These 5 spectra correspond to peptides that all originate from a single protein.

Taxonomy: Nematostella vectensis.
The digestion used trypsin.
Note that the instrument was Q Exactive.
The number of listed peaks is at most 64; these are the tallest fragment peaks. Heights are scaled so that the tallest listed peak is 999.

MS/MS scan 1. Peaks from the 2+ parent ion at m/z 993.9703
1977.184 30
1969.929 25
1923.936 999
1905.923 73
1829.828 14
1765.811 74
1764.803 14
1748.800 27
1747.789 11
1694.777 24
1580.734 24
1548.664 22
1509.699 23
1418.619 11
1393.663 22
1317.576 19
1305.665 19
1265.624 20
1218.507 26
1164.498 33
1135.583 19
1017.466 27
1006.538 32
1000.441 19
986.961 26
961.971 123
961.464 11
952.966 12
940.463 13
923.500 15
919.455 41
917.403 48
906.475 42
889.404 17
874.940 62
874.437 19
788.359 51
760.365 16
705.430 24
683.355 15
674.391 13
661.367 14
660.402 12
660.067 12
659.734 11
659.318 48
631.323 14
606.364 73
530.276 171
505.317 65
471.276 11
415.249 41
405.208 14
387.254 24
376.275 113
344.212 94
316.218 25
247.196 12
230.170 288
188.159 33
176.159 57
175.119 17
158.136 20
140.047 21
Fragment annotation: 376.275 [y(1)], 505.317 [y(2)], 606.364 [y(3)], 705.430 [y(4)], 923.500 [y(5)], 344.212 [b(1)], 415.249 [b(2)], 530.276 [b(3)], 659.318 [b(4)], 788.359 [b(5)], 917.403 [b(6)], 906.475 [y(5)-17], 1006.538 [y(6)-64], 1135.583 [y(7)-64], 1393.663 [y(9)-64], 1000.441 [b(7)-64], 1218.507 [b(8)-64], 1317.576 [b(9)-64], 1418.619 [b(10)-64], 316.218 [a(1)], 387.254 [a(2)], 631.323 [a(4)], 760.365 [a(5)], 889.404 [a(6)], 961.971 [prec-64^2], 230.170 [whole tag]
Best match: (tmt)-NADEEEM(ox)W(diox)VTEK(tmt)
Probability correct: 90%
Alternative assignments: none found

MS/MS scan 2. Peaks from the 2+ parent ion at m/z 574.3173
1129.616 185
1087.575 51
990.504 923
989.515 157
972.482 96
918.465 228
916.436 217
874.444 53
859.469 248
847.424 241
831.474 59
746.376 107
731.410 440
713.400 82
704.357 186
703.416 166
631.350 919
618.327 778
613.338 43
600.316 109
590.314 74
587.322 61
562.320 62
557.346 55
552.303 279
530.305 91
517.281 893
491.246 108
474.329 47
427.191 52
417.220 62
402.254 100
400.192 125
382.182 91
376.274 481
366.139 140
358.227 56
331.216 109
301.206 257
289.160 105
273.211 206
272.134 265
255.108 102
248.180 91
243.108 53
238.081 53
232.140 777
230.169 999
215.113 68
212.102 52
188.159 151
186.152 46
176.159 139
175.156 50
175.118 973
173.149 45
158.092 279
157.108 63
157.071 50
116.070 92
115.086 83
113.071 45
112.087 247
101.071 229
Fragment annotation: 175.118 [y(1)], 289.160 [y(2)], 417.220 [y(3)], 530.305 [y(4)], 631.350 [y(5)], 746.376 [y(6)], 847.424 [y(7)], 301.206 [b(1)], 402.254 [b(2)], 517.281 [b(3)], 618.327 [b(4)], 731.410 [b(5)], 859.469 [b(6)], 157.108 [y(1)-18], 158.092 [y(1)-17], 272.134 [y(2)-17], 400.192 [y(3)-17], 613.338 [y(5)-18], 600.316 [b(4)-18], 713.400 [b(5)-18], 273.211 [a(1)], 703.416 [a(5)], 831.474 [a(6)], 215.113 [internal QN-28], 243.108 [internal QN], 101.071 [imm. Q], 112.087 [imm. R-17], 230.169 [whole tag]
Best match: (tmt)-ATDTIQNR
Probability correct: 99%
Alternative assignments: none found

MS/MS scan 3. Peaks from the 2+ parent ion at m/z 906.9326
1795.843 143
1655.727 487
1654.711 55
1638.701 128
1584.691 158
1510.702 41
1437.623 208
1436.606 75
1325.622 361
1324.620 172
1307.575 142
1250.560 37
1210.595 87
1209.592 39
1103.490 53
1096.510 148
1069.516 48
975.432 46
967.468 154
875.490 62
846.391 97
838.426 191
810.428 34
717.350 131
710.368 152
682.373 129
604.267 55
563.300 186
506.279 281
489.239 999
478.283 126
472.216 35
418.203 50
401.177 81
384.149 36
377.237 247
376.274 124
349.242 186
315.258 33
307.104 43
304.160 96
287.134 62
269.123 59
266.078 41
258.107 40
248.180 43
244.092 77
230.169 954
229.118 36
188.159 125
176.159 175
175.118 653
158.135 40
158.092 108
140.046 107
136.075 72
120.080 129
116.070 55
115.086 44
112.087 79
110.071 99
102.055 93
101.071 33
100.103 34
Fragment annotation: 175.118 [y(1)], 304.160 [y(2)], 418.203 [y(3)], 489.239 [y(4)], 604.267 [y(5)], 717.350 [y(6)], 846.391 [y(7)], 975.432 [y(8)], 1103.490 [y(9)], 1250.560 [y(10)], 1307.575 [y(11)], 377.237 [b(1)], 506.279 [b(2)], 563.300 [b(3)], 710.368 [b(4)], 838.426 [b(5)], 967.468 [b(6)], 1096.510 [b(7)], 1209.592 [b(8)], 1324.620 [b(9)], 158.092 [y(1)-17], 287.134 [y(2)-17], 401.177 [y(3)-17], 472.216 [y(4)-17], 349.242 [a(1)], 478.283 [a(2)], 682.373 [a(4)], 810.428 [a(5)], 229.118 [internal LD], 244.092 [internal NE], 258.107 [internal QQ(deam)], 101.071 [imm. Q], 102.055 [imm. E], 112.087 [imm. R-17], 120.080 [imm. F], 230.169 [whole tag]
Best match: (tmt)-FEGFQQ(deam)ELDANER
Probability correct: 99%
Alternative assignments: none found

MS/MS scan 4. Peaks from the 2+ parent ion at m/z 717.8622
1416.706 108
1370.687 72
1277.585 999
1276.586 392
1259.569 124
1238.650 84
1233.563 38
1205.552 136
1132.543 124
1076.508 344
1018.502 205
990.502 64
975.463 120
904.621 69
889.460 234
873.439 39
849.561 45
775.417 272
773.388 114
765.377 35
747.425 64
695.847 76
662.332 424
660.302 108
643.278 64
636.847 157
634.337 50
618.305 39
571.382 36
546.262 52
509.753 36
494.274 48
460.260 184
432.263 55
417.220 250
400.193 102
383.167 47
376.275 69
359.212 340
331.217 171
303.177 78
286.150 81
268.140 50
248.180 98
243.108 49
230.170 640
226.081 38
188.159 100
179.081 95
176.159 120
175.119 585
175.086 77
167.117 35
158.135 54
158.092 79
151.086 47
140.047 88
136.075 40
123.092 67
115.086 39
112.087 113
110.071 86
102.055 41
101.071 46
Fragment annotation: 175.119 [y(1)], 303.177 [y(2)], 417.220 [y(3)], 546.262 [y(4)], 660.302 [y(5)], 773.388 [y(6)], 975.463 [y(7)], 1076.508 [y(8)], 359.212 [b(1)], 460.260 [b(2)], 662.332 [b(3)], 775.417 [b(4)], 889.460 [b(5)], 1018.502 [b(6)], 1132.543 [b(7)], 158.092 [y(1)-17], 286.150 [y(2)-17], 400.193 [y(3)-17], 643.278 [y(5)-17], 331.217 [a(1)], 432.263 [a(2)], 634.337 [a(3)], 747.425 [a(4)], 990.502 [a(6)], 243.108 [internal NQ], 101.071 [imm. Q], 102.055 [imm. E], 112.087 [imm. R-17], 230.170 [whole tag]
Best match: (tmt)-ETW(ox)LNENQR
Probability correct: 90%
Alternative assignments: none found

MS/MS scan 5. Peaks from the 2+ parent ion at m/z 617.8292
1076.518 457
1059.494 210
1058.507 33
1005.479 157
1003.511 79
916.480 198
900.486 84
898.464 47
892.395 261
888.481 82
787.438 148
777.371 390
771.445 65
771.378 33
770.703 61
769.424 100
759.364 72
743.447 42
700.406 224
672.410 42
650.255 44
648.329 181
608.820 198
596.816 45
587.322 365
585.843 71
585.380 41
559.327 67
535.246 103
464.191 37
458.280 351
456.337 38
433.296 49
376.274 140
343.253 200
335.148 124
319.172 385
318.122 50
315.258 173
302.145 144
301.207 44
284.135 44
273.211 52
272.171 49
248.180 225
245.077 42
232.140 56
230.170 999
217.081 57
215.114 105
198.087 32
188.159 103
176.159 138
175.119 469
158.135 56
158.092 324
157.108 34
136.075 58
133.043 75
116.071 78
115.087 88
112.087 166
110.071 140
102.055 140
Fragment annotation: 175.119 [y(1)], 232.140 [y(2)], 319.172 [y(3)], 535.246 [y(5)], 648.329 [y(6)], 777.371 [y(7)], 892.395 [y(8)], 343.253 [b(1)], 458.280 [b(2)], 587.322 [b(3)], 700.406 [b(4)], 787.438 [b(5)], 916.480 [b(6)], 1003.511 [b(7)], 157.108 [y(1)-18], 158.092 [y(1)-17], 215.114 [y(2)-17], 302.145 [y(3)-17], 759.364 [y(7)-18], 769.424 [b(5)-18], 898.464 [b(6)-18], 315.258 [a(1)], 559.327 [a(3)], 672.410 [a(4)], 888.481 [a(6)], 608.820 [prec-18^2], 217.081 [internal SE], 245.077 [internal DQ(deam)], 102.055 [imm. E], 112.087 [imm. R-17], 230.170 [whole tag]
Best match: (tmt)-LDQ(deam)ISESGR
Probability correct: 99%
Alternative assignments: none found

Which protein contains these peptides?
Spectrin beta chain (NEMVEDRAFT_v1g165235, A7S1C0).